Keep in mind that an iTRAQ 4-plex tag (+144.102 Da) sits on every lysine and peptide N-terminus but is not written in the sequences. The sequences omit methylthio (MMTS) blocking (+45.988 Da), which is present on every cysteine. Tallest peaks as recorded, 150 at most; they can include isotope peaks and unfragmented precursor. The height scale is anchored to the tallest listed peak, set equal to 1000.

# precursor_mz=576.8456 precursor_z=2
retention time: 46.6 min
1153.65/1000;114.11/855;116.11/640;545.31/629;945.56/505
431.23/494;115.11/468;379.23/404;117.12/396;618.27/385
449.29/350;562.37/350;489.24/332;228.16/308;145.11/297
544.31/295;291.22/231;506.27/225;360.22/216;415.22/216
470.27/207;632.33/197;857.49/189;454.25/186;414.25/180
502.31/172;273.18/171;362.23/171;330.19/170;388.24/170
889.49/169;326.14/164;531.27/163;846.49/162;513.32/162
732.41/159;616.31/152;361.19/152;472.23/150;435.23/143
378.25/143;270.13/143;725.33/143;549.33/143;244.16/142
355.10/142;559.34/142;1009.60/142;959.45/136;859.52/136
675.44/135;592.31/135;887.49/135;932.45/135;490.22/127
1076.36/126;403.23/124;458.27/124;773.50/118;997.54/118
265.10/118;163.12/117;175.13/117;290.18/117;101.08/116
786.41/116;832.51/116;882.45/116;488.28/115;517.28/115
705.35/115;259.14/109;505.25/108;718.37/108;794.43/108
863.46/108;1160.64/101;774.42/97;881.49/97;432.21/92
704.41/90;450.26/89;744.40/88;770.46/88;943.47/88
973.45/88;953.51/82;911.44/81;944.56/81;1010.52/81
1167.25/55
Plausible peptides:
1. SM(ox)VIIASK: strong, 90%
Calculated monoisotopic mass: 1151.6828 Da
Backbone bonds with an ion: 3 of 7
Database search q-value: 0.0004
Protein match: Phosphoketolase (DN052_07850, A0A2W1K3I8)
Residues whose order the peaks leave open: S1-I4, S7-K8
Peak annotations: reporter = 114.11, reporter = 116.11, reporter = 115.11, reporter = 117.12, y3+ = 449.29, y4+ = 562.37, intact tag = 145.11, y4-NH3++ = 273.18, y2+ = 378.25, b5+ = 704.41

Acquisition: The sample derives from Acidithiobacillus ferrooxidans ATCC 53993. Sample conditions: strain: ATCC 53993; material: cells; itraq mix: control (114), adapted to 100 mM CdSO4 (115), 60 min shock in 75 mM CdSO4 (116). The peptides result from digestion with trypsin. The measurements were made on TripleTOF 5600.